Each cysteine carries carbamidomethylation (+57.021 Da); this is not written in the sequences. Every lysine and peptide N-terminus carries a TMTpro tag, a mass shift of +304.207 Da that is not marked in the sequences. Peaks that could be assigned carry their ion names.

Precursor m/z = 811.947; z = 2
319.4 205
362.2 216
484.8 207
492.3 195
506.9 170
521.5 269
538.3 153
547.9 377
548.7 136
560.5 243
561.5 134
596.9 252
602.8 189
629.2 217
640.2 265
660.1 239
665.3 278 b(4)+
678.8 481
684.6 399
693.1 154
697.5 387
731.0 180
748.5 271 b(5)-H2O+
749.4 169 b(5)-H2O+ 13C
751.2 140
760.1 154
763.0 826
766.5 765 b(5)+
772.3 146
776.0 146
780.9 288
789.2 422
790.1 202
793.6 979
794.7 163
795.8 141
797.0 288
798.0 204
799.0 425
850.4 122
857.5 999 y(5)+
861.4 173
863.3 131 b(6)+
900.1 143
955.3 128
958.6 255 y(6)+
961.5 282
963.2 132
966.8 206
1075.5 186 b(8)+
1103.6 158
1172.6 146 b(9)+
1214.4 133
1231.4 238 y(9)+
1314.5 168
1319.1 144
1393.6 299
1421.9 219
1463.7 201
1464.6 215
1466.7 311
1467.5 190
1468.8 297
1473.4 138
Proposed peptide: SDASTPPS(fo)PK
Conf.: good
Lower-ranked matches: none close
Explained intensity: 21%
Source protein: Calnexin (Canx, P35564)
Location: 49-58
Precursor neutral mass: 1621.879 Da
Order not shown by the fragments: D2-S4, P7-S8

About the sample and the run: Sample origin: Mus musculus. Mouse liver proteins digested with trypsin, peptides labelled with TMTpro 16-plex, pooled 1:1 across channels, C18 SPE; Orbitrap Eclipse LC-MS with hrMS2, SPS-MS3 or RTS-MS3 acquisition, with or without FAIMS. Recorded for this sample: material: liver; mixed channels: liver from 8 mouse strains (129S1/SvImJ, A/J, C57BL/6J, CAST/EiJ, NOD/ShiLtJ, NZO/HlLtJ, PWK/PhJ, WSB/EiJ). Digestion enzyme: trypsin. The instrument was Orbitrap Eclipse, and the fragmentation method was CID. Fragment tolerance: 0.5 m/z.